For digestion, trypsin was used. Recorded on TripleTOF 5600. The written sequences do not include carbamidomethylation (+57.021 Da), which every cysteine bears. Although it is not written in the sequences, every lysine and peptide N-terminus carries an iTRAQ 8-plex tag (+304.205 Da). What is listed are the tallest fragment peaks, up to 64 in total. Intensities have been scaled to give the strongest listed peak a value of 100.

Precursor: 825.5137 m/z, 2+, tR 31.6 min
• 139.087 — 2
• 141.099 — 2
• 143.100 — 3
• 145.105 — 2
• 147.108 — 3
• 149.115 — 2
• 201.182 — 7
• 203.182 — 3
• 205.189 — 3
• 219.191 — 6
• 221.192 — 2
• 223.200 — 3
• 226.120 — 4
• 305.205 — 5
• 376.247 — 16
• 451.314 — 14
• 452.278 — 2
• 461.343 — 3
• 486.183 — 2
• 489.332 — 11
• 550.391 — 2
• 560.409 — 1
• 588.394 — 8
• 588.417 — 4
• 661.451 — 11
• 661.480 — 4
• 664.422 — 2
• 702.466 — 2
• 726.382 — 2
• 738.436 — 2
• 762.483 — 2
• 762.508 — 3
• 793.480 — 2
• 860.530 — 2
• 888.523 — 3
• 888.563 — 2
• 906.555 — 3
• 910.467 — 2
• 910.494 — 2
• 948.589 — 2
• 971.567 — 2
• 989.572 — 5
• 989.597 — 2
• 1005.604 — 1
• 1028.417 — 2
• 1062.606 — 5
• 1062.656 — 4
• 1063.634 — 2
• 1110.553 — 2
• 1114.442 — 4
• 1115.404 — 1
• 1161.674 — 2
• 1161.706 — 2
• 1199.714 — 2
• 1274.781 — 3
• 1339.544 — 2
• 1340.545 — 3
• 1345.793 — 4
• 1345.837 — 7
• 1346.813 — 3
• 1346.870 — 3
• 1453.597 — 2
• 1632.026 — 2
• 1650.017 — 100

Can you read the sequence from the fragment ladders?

Precursor m/z = 825.5137, charge = 2+, neutral mass = 1649.013 Da.

Reading the y ions from the C-terminus, with water plus a proton (19.018) as the start:
y1 451.314: +432.296 = K(+304.21)
y3 661.451: +210.137 = a gap that fits L/I + P (order open)
y4 762.508: +101.057 = T
y5 948.589: +186.081 = W
y6 1005.604: +57.015 = G
y7 1062.606: +57.002 = G
Intact peptide (MH+) less the final y ion: 587.41 = residues not identified by this step

We read the b series from the N-terminus, starting from a proton (1.007):
b1 376.247: +375.240 = A with the terminal +304.21
b2 489.332: +113.085 = L/I
b3 588.394: +99.062 = V
b ion 888.523: +300.129 = a gap that fits H + Y, or N + W (order open)
b ion 989.572: +101.049 = T
b ion 1199.714: +210.142 = a gap that fits L/I + P (order open)
Taking water and the last b ion from MH+ leaves 432.30 = K(+304.21)

Putting the steps together: ALVGGWT(210.142 Da)K. This is not a full sequence. L stands for leucine or isoleucine, which have the same mass.

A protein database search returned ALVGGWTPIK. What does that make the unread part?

PI accounts for the 210.142 gap (calc. 210.137).
Total: 1649.013 Da calculated, 1649.013 Da from the precursor.

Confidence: very high, 99%
Fragment annotation:
376.247 b1
451.314 y1
461.343 a2
489.332 b2
560.409 a3
588.394 b3
661.451 y3
762.508 y4
860.530 a6
888.523 b6
948.589 y5
971.567 b7-18
989.572 b7
1005.604 y6
1062.606 y7
1161.706 y8
1199.714 b9
1274.781 y9
1650.017 p